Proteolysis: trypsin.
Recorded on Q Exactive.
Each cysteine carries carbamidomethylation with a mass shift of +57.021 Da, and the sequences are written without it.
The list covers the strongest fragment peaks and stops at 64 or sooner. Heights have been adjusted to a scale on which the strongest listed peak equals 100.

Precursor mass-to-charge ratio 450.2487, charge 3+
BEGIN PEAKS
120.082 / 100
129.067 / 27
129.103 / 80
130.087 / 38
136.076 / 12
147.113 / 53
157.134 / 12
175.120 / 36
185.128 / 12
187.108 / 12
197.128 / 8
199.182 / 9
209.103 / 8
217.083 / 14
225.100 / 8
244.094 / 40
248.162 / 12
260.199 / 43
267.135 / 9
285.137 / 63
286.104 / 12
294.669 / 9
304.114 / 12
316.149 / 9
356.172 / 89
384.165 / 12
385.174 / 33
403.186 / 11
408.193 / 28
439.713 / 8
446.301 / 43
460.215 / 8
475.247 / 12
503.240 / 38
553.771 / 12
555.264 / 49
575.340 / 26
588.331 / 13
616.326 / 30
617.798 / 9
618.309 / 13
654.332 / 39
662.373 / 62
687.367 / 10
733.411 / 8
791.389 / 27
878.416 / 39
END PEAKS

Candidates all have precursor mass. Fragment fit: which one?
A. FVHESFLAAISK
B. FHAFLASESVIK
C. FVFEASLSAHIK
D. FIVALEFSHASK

Answer: B, FHAFLASESVIK. Matching the b and y ions to the spectrum gives 1 for A, 11 for B, 2 for C and 1 for D.

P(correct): 99%
Matched peaks: immonium F (120.082), y1-H2O (129.103), y1-NH3 (130.087), y1 (147.113), internal-LA-CO (157.134), internal-LA (185.128), internal-SV (187.108), internal-HA (209.103), internal-SE (217.083), y2 (260.199), b2 (285.137), internal-SES-H2O (286.104), internal-SES (304.114), internal-ESV (316.149), b3 (356.172), internal-SESV (403.186), y4 (446.301), a4 (475.247), b4 (503.240), y5 (575.340), a5 (588.331), b5 (616.326), y6 (662.373), b6 (687.367), y7 (733.411)